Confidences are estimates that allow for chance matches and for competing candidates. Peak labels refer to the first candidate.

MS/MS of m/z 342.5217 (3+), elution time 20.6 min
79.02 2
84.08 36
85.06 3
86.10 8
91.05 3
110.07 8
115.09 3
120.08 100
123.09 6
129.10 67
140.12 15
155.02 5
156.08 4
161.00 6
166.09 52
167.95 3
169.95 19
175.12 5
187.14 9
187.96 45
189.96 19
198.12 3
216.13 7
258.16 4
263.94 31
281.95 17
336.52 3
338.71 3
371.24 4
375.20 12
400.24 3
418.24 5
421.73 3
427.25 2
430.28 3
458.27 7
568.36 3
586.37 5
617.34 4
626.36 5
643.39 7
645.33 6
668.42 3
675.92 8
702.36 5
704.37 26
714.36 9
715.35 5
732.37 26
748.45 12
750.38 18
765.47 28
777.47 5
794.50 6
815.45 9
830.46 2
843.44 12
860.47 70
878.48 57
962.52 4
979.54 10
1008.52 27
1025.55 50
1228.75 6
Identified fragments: {"120.08": "imm F", "860.47": "b8", "166.09": "y1", "1025.55": "parent", "84.08": "imm K-NH3", "732.37": "b7", "843.44": "b8-NH3", "714.36": "b7-H2O", "715.35": "b7-NH3", "400.24": "b3", "336.52": "parent-H2O^3+", "421.73": "b8-H2O^2+"}
Match: RSRASSSKF
Certainty: 0.98
Next best: -
PTMs: none
Molecular formula: C42H72N16O14
Precursor error: +1.8 ppm
Share of listed intensity explained: 39%
Bonds covered: 3 of 8
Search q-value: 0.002
Protein match: Lysosomal-associated transmembrane protein 5 (LAPTM5, Q13571)
Residues: 126-134
Precursor neutral mass: 1024.543 Da

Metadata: Organisms in this study: Homo sapiens and Human immunodeficiency virus 1. Protease digestion: not performed. Instrument used: Q Exactive HF.